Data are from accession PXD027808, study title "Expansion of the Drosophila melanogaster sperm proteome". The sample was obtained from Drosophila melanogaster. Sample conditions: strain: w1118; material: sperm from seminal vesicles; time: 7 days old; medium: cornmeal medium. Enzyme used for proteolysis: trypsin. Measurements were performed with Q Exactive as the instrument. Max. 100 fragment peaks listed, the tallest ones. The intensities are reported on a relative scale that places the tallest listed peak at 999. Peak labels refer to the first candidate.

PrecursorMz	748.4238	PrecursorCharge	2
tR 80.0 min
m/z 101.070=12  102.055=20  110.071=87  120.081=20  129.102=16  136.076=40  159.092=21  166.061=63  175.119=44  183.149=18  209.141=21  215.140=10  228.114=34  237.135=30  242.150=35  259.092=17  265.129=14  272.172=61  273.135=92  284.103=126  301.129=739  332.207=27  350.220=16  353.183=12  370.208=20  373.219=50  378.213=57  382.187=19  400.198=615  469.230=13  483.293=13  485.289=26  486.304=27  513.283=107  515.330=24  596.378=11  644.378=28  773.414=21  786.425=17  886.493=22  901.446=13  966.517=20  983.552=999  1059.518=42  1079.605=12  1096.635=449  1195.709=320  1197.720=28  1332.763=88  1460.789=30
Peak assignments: 175.119 y1; 515.330 y4; 644.378 y5; 773.414 y6; 886.493 y7; 983.552 y8; 1096.635 y9; 1195.709 y10; 1332.763 y11; 301.129 b2; 400.198 b3; 513.283 b4; 966.517 y8-NH3; 1079.605 y9-NH3; 382.187 b3-H2O; 273.135 a2; 485.289 a4; 209.141 int HV-CO; 237.135 int HV; 259.092 int EE; 350.220 int HVL; 469.230 int PLEE; 102.055 immonium E; 110.071 immonium H; 136.076 immonium Y
Peptide: YHVLPLEEILNR [0.90]
Mods: none
Monoisotopic mass: 1494.8195 Da
Error: +9.1 ppm
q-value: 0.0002
Protein's organism: Drosophila melanogaster
Order taken from the database: I9-N11
Probably mixed in: LQQLLEEEAEGTDNWLTPR/3 at m/z 748.04, with 242.150 b2; 272.172 y2; 370.208 b3; 373.219 y3; 483.293 b4; 486.304 y4; 596.378 b5; 786.425 y6; 1059.518 y9